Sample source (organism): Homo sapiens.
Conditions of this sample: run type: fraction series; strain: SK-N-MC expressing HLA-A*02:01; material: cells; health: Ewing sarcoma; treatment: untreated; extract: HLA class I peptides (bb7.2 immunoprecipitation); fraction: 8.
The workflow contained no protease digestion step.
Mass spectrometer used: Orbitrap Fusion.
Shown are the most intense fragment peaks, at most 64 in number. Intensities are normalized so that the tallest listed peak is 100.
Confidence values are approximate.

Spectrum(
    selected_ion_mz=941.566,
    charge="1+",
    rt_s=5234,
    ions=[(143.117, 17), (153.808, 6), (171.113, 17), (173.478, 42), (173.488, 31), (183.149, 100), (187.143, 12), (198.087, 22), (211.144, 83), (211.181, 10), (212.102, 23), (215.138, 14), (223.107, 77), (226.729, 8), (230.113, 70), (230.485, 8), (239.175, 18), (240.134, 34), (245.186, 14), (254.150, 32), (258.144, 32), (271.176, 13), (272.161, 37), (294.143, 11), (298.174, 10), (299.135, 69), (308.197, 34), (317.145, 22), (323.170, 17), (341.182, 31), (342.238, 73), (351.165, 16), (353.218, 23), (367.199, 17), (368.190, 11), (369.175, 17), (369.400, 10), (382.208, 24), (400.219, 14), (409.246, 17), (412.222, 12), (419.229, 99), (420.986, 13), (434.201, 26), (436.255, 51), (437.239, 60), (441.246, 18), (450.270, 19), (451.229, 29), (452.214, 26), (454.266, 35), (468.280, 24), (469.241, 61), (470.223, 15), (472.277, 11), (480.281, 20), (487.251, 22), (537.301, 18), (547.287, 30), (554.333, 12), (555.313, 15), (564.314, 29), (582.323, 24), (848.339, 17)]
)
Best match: GLTQSIPIL (confidence 99%)
Elemental formula: C43H76N10O13; Monoisotopic mass: 940.5593 Da; Explained intensity: 17%; Cleavages seen: 6 of 8; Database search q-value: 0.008; Protein: Protein PRRC2B (PRRC2B, Q5JSZ5)
Assignments:
y2: 245.19
y3: 342.24
b2: 171.11
b3: 272.16
b4: 400.22
b5: 487.25
b4-H2O: 382.21
b5-H2O: 469.24
b5-NH3: 470.22
b6-H2O: 582.32
a2: 143.12